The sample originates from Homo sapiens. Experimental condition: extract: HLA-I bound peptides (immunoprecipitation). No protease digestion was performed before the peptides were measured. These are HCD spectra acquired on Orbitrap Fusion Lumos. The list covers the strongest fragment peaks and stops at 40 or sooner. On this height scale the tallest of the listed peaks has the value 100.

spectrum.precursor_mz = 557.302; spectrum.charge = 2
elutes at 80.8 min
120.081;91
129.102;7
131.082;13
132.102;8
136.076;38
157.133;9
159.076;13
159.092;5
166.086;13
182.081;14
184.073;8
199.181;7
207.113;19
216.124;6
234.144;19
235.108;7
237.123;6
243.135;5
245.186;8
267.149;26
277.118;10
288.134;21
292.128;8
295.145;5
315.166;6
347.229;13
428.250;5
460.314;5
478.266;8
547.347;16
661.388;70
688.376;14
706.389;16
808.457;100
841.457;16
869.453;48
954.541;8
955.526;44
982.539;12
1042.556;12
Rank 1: ASFFNSLLSK 0.99
Elemental formula: C52H80N12O15
Monoisotopic mass: 1112.5866 Da
Intensity explained: 66%
Cleavages seen: 8 of 9
Protein: Cytoplasmic dynein 1 light intermediate chain 2 (DYNC1LI2, O43237)
Position in protein: 430-439
Species: Homo sapiens
Stretches of unproven order: S9-K10
Fragment annotation: {"y2+": 234.14, "y3+": 347.23, "y4+": 460.31, "y5+": 547.35, "y6+": 661.39, "y7+": 808.46, "y8+": 955.53, "y8++": 478.27, "y9+": 1042.56, "b2+": 159.08, "y1-H2O+": 129.10, "b3-H2O+": 288.13, "a2+": 131.08, "int SF-CO": 207.11, "int SF": 235.11, "int FF-CO": 267.15, "int FF": 295.15, "int NSL": 315.17, "int NSLL": 428.25, "Imm-F": 120.08}